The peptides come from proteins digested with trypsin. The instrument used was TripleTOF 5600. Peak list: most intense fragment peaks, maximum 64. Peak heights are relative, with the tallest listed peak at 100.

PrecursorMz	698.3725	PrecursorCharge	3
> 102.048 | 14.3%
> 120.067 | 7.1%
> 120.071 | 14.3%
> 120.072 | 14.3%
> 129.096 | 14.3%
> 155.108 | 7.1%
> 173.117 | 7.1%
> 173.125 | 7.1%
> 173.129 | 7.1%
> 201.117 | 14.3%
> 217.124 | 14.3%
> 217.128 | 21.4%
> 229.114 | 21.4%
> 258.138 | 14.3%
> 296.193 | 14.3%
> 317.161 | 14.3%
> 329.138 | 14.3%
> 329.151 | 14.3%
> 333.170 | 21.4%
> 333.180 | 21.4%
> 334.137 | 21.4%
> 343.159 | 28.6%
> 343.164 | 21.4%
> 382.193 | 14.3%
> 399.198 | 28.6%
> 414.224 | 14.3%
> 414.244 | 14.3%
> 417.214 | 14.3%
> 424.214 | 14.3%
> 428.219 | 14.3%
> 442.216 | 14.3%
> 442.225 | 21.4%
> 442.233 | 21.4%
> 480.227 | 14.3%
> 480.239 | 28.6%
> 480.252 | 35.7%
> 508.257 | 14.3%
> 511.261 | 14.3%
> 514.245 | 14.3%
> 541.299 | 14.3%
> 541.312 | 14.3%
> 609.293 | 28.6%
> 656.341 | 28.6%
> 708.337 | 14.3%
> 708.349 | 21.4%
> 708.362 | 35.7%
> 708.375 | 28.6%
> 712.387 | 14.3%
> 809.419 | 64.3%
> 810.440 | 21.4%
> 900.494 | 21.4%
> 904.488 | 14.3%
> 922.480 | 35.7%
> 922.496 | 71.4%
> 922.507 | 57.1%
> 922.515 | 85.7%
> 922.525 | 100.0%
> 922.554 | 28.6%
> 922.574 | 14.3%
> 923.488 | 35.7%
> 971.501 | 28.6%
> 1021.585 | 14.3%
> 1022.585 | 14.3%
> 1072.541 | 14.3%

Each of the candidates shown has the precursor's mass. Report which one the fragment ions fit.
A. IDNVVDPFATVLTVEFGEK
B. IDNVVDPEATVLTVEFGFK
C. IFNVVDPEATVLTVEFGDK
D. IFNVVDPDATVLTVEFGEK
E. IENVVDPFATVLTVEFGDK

IDNVVDPFATVLTVEFGEK, choice A.

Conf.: 0.99
Fragment annotation: 809.42 [y7] | 708.36 [y6] | 922.48 [y8] | 343.16 [b3] | 480.24 [y4] | 609.29 [y5] | 656.34 [b6] | 971.50 [b9] | 229.11 [b2] | 333.18 [y3] | 442.23 [b4] | 329.15 [internal DNV] | 417.21 [internal PFAT] | 424.21 [b4-H2O] | 428.22 [internal DNVV] | 541.30 [b5] | 904.49 [y8-H2O] | 1072.54 [b10]